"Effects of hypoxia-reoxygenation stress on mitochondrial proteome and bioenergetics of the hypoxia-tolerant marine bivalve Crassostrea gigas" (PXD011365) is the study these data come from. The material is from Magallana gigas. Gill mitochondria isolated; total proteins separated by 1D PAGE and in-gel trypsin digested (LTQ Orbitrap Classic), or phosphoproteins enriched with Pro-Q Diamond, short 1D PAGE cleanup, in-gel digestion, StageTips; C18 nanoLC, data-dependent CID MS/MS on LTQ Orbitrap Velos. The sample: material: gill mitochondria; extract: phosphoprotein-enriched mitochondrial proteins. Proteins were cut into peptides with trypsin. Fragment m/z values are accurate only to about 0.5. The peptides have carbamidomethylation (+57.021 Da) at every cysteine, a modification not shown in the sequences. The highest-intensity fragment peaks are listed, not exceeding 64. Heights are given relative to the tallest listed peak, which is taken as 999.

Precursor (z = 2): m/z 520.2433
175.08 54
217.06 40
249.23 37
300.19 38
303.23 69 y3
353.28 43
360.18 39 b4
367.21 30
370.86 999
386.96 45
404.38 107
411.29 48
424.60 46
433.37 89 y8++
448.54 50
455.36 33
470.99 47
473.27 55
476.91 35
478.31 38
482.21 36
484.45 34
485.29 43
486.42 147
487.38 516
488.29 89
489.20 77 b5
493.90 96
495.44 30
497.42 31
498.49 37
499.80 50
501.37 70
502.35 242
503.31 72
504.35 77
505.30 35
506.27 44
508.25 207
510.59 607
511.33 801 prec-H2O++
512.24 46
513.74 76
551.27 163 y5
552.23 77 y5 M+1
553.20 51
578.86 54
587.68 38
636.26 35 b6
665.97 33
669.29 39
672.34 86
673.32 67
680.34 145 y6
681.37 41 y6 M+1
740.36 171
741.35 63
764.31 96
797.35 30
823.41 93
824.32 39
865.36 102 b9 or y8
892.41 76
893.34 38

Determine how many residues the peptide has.
10 residues in total.

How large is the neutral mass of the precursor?
Computed: 1038.472 Da. Method: (m/z − 1.00728) × 2.

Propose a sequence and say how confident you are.
SSGQEFTGAR 99%

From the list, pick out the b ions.
b4, b5 and b6.